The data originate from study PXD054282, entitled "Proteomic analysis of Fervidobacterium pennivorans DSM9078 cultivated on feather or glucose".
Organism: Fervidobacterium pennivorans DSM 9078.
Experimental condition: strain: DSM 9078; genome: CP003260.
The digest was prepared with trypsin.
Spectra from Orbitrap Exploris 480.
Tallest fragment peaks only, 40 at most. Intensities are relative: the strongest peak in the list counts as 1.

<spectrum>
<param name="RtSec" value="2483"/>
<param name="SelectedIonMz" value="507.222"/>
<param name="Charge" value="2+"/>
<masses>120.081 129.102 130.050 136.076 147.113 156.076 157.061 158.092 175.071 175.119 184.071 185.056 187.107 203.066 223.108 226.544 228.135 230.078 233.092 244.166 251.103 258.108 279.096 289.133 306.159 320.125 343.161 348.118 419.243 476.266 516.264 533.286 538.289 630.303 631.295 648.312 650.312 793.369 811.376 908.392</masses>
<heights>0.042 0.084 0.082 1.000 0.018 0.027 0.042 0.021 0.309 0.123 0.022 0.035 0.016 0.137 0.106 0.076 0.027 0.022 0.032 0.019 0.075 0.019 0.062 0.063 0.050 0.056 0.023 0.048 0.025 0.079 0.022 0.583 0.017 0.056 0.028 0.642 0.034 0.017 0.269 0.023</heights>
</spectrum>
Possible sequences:
1. DSYDGGLMR 0.99
Calculated monoisotopic mass: 1012.4284 Da | Share of listed intensity explained: 86% | Cleavages seen: 7 of 8 | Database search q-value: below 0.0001 | Protein match: ABC-type sugar transport system, periplasmic component (Ferpe_1216, H9UCR1) | Measured neutral mass: 1012.429 Da | Cleavage: one end was not made by the enzyme
What each peak is: {"136.076": "Imm-Y", "648.312": "y6", "533.286": "y5", "175.071": "a2", "811.376": "y7", "203.066": "b2", "175.119": "y1", "223.108": "int(SY-28)", "476.266": "y4", "251.103": "int(SY)", "289.133": "y2-17", "279.096": "int(YD)", "630.303": "y6-18", "306.159": "y2", "348.118": "b3-18", "185.056": "b2-18", "233.092": "int(SY-18)", "228.135": "int(GGL)", "419.243": "y3", "343.161": "int(DGGL)", "230.078": "int(DGG)", "516.264": "y5-17", "158.092": "y1-17", "793.369": "y7-18"}